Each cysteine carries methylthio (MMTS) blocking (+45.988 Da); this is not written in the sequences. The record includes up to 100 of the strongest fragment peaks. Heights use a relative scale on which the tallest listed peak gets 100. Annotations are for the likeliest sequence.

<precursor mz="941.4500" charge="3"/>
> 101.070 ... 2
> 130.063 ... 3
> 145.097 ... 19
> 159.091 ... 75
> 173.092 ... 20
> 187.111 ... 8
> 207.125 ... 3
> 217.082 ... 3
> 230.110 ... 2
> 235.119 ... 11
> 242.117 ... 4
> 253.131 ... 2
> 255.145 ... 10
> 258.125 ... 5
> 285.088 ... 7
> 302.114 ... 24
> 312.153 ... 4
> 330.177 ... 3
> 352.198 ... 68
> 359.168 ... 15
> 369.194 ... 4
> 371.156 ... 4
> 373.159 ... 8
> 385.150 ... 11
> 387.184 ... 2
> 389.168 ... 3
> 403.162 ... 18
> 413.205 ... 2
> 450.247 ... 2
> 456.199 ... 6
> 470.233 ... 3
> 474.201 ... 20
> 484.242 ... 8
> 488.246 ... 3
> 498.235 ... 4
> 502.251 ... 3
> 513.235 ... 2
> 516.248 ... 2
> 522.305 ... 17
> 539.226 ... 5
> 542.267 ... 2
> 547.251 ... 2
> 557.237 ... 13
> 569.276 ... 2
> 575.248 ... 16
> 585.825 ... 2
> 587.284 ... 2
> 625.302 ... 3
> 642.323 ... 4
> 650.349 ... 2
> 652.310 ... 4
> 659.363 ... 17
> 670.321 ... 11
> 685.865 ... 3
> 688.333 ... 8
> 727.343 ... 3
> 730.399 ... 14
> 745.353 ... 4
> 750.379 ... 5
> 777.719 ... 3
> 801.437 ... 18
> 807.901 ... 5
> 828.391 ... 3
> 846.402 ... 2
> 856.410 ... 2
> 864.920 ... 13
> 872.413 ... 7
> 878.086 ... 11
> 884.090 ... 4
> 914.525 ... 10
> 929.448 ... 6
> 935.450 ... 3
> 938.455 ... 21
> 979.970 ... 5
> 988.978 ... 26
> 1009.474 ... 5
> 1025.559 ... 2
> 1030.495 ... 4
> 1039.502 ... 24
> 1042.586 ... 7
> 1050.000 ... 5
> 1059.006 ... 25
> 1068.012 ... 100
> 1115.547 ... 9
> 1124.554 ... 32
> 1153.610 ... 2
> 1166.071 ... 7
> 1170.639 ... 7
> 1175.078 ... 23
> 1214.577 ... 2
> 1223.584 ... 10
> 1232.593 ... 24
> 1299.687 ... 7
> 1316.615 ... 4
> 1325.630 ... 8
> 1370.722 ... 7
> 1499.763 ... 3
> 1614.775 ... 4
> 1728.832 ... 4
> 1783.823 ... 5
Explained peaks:
| m/z | ion |
|---|---|
| 255.145 | y2 +HV |
| 352.198 | y3 +P |
| 522.305 | y5 +GL |
| 659.363 | y6 +H |
| 730.399 | y7 +A |
| 801.437 | y8 +A |
| 914.525 | y9 +L |
| 1042.586 | y10 +Q |
| 1170.639 | y11 +Q |
| 585.825 | y11 2+ |
| 1299.687 | y12 +Q(deam) |
| 650.349 | y12 2+ |
| 1370.722 | y13 +A |
| 685.865 | y13 2+ |
| 1499.763 | y14 +E |
| 750.379 | y14 2+ |
| 1614.775 | y15 +D |
| 807.901 | y15 2+ |
| 1728.832 | y16 +N |
| 864.920 | y16 2+ |
| 938.455 | y17 2+ +F |
| 988.978 | y18 2+ +T |
| 1039.502 | y19 2+ +T |
| 1068.012 | y20 2+ +G |
| 1124.554 | y21 2+ +L |
| 1175.078 | y22 2+ +T |
| 1232.593 | y23 2+ +D |
| 1325.630 | y24 2+ +W |
| 884.090 | y24 3+ |
| 173.092 | b2 +TA |
| 359.168 | b3 +W |
| 474.201 | b4 +D |
| 575.248 | b5 +T |
| 688.333 | b6 +L |
| 745.353 | b7 +G |
| 846.402 | b8 +T |
| 1025.559 | y10-NH3 |
| 1153.610 | y11-NH3 |
| 856.410 | y16-NH3 2+ |
| 979.970 | y18-H2O 2+ |
| 1030.495 | y19-H2O 2+ |
| 1059.006 | y20-H2O 2+ |
| 1115.547 | y21-H2O 2+ |
| 1166.071 | y22-H2O 2+ |
| 1223.584 | y23-H2O 2+ |
| 1316.615 | y24-H2O 2+ |
| 557.237 | b5-H2O |
| 670.321 | b6-H2O |
| 727.343 | b7-H2O |
| 828.391 | b8-H2O |
| 145.097 | a2 |
| 547.251 | a5 |
| 935.450 | precursor-H2O 3+ |
| 207.125 | int(PH-CO) |
| 217.082 | int(DT) |
| 235.119 | int(PH) |
| 258.125 | int(AW) |
| 302.114 | int(WD) |
| 385.150 | int(WDT-H2O) |
| 403.162 | int(WDT) |
| 516.248 | int(WDTL) |
| 101.070 | Q immonium |
| 159.091 | W immonium |
Proposed sequence: TAWDTLGTTFNDEAQ(deam)QQLAAHGLPHV (secure, 99%)
PTMs: deamidation on Q15; Calculated monoisotopic mass: 2821.3307 Da; Bond coverage: 22 of 25; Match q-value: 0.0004; Measured neutral mass: 2821.328 Da

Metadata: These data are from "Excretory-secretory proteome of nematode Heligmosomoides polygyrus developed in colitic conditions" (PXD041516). Derived from Heligmosomoides polygyrus bakeri. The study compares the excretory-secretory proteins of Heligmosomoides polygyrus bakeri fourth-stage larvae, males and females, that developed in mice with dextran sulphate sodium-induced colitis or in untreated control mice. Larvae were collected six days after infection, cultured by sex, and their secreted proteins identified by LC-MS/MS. Conditions of this sample: material: excretory-secretory products; time: L4 stage (6 days post infection). Protease for the digest: trypsin. MS/MS acquired on LTQ Orbitrap Elite.